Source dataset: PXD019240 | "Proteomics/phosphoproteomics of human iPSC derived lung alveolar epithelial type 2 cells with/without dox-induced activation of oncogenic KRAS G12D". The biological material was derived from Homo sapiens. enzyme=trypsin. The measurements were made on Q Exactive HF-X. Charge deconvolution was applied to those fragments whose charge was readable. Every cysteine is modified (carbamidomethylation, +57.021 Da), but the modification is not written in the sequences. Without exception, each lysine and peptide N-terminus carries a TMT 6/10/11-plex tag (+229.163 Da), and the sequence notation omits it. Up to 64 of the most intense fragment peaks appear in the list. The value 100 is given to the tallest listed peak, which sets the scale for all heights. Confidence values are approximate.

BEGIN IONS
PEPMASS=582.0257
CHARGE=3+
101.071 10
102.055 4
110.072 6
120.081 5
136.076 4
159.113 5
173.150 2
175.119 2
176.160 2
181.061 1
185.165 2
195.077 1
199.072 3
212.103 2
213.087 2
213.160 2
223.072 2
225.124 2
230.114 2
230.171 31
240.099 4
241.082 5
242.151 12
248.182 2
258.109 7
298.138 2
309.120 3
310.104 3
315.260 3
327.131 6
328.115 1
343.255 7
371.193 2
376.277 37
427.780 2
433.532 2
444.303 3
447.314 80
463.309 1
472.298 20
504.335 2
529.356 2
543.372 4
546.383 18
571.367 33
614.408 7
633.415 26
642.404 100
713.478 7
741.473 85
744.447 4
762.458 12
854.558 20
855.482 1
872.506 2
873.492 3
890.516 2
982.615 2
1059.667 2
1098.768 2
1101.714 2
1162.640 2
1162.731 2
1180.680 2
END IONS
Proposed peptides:
1. LEVAVLQESVAK (very high)
PTMs: only the fixed ones; Chemical formula: C73[13C]8H140N16[15N]2O23; Calculated mass: 1743.0548 Da; Precursor mass error: +0.3 ppm; Cleavages seen: 11 of 11; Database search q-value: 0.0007; Neutral mass: 1743.055 Da; Order not shown by the fragments: none
Fragment assignments:
Imm-Q	101.071
Imm-E	102.055
VL-28 internal	185.165
VL internal	213.160
QE-28 internal	230.114
cleaved tag	230.171
QE-18 internal	240.099
LQ internal	242.151
QE internal	258.109
a1	315.260
b1	343.255
LQE internal	371.193
y1	376.277
a2	444.303
y2	447.314
b2	472.298
y3-17	529.356
a3	543.372
y3	546.383
b3	571.367
a4	614.408
y4	633.415
b4	642.404
a5	713.478
b5	741.473
y5-18	744.447
y5	762.458
b6	854.558
y6-18	872.506
y6-17	873.492
y6	890.516
b7	982.615
b9-18	1180.680